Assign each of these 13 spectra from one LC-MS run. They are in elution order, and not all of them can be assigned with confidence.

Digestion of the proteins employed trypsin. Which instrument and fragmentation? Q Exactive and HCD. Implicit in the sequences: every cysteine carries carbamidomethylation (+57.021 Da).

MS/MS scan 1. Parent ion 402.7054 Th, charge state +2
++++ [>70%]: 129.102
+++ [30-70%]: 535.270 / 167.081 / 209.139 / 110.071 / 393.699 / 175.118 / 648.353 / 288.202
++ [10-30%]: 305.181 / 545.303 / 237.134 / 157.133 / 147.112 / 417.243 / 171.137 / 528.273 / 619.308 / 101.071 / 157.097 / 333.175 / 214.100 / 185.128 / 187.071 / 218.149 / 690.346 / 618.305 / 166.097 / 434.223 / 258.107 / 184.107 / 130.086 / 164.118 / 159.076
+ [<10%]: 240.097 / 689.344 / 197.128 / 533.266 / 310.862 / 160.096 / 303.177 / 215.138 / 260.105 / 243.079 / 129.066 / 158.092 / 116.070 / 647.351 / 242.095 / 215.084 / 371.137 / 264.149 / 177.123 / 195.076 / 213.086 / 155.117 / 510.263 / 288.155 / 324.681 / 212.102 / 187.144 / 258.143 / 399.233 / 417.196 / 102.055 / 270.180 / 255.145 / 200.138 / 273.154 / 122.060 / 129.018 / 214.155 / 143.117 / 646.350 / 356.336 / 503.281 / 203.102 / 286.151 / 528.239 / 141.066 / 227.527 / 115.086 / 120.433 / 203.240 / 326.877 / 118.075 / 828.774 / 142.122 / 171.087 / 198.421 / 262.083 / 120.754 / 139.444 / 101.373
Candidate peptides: none found

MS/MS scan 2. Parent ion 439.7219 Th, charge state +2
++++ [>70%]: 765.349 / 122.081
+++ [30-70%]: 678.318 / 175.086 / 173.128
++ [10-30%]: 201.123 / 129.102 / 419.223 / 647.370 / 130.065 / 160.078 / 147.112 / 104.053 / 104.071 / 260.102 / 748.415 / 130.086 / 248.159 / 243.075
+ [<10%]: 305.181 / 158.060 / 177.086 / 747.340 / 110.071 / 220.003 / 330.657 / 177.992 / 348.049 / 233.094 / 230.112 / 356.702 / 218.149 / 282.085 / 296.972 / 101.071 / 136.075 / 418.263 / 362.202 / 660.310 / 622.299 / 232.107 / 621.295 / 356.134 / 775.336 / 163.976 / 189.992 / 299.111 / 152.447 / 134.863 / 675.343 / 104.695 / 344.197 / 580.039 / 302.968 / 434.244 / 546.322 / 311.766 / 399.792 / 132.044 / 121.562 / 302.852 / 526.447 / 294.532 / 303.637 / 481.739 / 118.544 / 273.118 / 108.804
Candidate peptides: {"LSGSWGSGK": 0.65}
Matched peaks:
ion	m/z
y1-H2O	129.102
y1-NH3	130.086
y1	147.112
a2	173.128
b2	201.123
y7-H2O++	330.657
y6	621.295
y7-H2O	660.310
y7	678.318
y8-H2O	747.340
y8	765.349

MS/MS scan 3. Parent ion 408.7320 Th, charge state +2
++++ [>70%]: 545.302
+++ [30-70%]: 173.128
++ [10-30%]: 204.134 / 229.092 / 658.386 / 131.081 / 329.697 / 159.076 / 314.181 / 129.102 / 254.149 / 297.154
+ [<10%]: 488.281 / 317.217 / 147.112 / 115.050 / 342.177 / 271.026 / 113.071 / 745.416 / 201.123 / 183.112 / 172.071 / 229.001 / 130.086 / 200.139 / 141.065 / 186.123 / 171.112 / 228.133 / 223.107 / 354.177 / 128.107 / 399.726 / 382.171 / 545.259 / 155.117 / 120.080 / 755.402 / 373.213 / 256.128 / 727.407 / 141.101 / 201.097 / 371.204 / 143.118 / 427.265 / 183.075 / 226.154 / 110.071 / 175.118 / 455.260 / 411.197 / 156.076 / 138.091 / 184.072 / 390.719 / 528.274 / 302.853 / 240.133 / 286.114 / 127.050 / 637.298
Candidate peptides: {"LGTTTAPR": 0.20, "ASNGNLLK": 0.05}
The evidence is split between these peptides.
Matched peaks (first sequence):
ion	m/z
a2	143.118
b2	171.112
y1	175.118
b3-H2O	254.149
b4	373.213
precursor-H2O++	399.726
y5-NH3	528.274
b6	545.302

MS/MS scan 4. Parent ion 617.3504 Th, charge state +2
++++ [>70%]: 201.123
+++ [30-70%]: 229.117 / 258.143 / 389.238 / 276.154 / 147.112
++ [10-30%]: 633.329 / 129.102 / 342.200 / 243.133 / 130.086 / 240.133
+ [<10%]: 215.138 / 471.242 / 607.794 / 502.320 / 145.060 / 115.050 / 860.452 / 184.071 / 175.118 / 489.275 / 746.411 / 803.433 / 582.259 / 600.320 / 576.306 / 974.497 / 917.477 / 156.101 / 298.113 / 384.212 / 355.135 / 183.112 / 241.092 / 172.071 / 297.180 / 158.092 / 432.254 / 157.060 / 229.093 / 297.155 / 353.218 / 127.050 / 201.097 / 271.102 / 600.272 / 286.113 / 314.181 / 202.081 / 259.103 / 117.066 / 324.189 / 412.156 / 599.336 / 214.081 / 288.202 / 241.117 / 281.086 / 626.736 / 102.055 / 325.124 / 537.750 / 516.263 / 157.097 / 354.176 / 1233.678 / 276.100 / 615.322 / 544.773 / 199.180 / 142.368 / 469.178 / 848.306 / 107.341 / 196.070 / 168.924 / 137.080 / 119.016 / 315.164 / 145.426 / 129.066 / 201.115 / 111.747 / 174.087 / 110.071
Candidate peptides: {"KNVFSGQVNIK": 0.45}
Matched peaks:
ion	m/z
y1-H2O	129.102
y1-NH3	130.086
y1	147.112
b4	489.275
b5	576.306
b6-H2O	615.322
b6	633.329
b8	860.452
b9	974.497
precursor	1233.678

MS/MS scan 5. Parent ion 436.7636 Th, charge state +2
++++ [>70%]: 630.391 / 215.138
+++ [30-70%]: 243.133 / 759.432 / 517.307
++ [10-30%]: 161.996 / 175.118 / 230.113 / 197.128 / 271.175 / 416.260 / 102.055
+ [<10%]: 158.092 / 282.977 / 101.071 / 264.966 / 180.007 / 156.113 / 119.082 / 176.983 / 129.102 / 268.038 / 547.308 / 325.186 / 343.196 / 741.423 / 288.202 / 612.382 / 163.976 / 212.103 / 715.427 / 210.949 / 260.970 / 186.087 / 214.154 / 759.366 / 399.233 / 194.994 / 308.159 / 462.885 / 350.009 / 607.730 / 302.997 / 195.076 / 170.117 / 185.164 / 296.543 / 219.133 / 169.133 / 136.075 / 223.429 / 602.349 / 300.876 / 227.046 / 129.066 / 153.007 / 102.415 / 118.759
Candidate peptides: {"IEITQIR": 0.90}
Matched peaks:
ion	m/z
Q immonium	101.071
E immonium	102.055
y1-NH3	158.092
y1	175.118
internal TQ-H2O	212.103
a2	215.138
internal TQ	230.113
b2	243.133
y2-NH3	271.175
y2	288.202
internal ITQ-H2O	325.186
internal ITQ	343.196
y3-NH3	399.233
y3	416.260
y4	517.307
y5-H2O	612.382
y5	630.391
y6-H2O	741.423
y6	759.432

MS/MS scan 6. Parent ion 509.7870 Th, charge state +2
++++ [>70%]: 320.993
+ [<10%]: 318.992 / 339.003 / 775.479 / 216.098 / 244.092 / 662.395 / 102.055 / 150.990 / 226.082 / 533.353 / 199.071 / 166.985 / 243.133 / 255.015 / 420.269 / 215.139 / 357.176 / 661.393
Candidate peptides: {"ENLFQLVR": 0.45}
Matched peaks:
ion	m/z
a1	102.055
a2	216.098
b2-H2O	226.082
b2	244.092
b3	357.176
y5	662.395
y6	775.479

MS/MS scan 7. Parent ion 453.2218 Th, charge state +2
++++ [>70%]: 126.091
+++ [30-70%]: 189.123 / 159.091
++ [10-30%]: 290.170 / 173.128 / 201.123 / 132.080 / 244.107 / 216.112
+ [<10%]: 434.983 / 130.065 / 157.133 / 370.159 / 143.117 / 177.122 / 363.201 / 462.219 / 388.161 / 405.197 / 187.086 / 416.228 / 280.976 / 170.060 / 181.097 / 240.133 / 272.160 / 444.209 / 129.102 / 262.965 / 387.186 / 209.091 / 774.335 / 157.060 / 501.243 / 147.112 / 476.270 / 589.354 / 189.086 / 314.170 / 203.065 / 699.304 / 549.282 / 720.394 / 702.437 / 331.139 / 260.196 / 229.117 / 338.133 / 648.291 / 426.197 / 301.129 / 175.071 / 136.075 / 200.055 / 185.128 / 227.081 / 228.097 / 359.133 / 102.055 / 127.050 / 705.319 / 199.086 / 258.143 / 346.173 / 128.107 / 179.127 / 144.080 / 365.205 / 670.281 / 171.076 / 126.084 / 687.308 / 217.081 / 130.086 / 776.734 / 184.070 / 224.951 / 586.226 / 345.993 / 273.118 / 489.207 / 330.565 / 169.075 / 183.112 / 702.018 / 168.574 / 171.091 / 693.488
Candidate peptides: not identified

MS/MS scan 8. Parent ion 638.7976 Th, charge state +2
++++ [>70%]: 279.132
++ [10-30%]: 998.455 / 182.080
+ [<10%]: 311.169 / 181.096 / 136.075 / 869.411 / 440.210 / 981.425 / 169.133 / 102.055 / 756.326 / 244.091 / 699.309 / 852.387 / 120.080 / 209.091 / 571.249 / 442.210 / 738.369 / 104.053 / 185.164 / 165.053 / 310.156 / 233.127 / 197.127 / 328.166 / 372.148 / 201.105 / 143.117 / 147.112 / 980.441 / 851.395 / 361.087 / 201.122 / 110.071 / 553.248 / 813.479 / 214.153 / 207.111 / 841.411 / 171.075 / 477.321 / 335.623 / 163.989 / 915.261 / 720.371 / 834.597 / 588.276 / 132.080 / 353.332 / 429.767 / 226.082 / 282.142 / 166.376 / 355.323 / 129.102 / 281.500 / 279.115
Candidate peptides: no peptide assigned

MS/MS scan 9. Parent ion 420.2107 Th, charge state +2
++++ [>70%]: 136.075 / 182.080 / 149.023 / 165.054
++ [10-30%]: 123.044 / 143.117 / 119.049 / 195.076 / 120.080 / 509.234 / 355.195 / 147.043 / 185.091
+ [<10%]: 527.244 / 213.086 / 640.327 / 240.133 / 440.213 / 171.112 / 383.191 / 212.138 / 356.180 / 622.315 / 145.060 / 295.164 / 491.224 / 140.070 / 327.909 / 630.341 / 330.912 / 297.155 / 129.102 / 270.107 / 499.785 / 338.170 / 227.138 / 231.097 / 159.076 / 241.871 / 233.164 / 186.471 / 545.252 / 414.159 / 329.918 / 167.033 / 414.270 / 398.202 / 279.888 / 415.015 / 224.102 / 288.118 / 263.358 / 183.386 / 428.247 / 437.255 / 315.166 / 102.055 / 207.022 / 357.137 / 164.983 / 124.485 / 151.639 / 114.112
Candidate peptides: not identified

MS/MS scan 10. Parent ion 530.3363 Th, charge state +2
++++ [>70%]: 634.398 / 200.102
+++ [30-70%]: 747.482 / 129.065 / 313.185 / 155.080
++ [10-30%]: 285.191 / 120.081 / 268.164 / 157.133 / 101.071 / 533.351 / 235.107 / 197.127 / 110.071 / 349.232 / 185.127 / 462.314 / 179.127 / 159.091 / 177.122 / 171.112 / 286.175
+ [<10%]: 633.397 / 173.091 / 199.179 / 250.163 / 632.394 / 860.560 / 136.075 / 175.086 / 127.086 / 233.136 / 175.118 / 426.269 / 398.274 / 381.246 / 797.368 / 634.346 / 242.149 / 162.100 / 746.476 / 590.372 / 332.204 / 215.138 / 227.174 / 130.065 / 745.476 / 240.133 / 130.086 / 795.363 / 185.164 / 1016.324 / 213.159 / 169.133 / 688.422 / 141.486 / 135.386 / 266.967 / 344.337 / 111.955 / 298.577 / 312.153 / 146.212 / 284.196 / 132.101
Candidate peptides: {"QLALFLARK": 0.70}
Matched peaks:
ion	m/z
a1	101.071
F immonium	120.081
y1-NH3	130.086
b2	242.149
a3	285.191
b3	313.185
a4	398.274
b4	426.269
y5	634.398
y6	747.482

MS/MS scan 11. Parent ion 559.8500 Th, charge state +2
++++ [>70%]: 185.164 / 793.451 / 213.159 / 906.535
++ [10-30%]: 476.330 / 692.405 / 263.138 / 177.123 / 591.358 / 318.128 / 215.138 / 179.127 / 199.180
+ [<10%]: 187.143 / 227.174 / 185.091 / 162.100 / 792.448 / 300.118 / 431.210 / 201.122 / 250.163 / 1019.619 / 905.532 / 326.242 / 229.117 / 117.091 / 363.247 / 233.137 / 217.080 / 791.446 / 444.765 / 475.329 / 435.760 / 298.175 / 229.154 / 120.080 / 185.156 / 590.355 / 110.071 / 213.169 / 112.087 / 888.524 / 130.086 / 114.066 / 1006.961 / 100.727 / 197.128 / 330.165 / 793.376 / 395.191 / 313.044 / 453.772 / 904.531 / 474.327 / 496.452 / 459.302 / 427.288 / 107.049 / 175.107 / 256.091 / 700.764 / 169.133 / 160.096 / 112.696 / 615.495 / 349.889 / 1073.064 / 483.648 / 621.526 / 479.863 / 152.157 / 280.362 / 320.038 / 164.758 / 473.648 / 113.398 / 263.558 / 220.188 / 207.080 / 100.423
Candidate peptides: no reliable match

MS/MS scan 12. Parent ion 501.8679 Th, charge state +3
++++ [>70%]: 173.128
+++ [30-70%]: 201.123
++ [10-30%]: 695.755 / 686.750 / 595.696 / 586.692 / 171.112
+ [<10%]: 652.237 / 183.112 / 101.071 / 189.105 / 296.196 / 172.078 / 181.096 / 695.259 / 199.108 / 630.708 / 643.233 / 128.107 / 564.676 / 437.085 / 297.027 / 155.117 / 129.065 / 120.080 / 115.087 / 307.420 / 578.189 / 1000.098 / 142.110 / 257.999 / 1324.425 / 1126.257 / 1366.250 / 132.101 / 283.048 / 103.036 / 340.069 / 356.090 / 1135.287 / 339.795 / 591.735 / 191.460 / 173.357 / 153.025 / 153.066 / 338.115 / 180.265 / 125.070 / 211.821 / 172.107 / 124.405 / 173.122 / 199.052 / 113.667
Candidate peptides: unknown

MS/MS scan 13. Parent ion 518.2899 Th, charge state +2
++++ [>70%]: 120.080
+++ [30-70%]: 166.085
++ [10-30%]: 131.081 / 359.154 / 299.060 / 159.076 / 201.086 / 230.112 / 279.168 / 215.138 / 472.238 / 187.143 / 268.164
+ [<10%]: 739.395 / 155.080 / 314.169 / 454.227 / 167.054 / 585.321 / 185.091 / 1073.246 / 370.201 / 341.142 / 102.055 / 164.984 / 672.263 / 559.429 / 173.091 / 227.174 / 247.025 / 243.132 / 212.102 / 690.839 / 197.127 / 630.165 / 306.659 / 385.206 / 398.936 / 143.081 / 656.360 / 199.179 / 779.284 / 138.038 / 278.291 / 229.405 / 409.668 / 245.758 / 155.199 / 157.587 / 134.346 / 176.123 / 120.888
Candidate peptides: {"ELQTLLTAF": 0.40}
Matched peaks:
ion	m/z
a1	102.055
F immonium	120.080
internal TA-H2O	155.080
y1	166.085
internal TA	173.091
internal LL-CO	199.179
internal QT-H2O	212.102
a2	215.138
internal LL	227.174
internal QT	230.112
b2	243.132
b4-H2O	454.227
b4	472.238
b5	585.321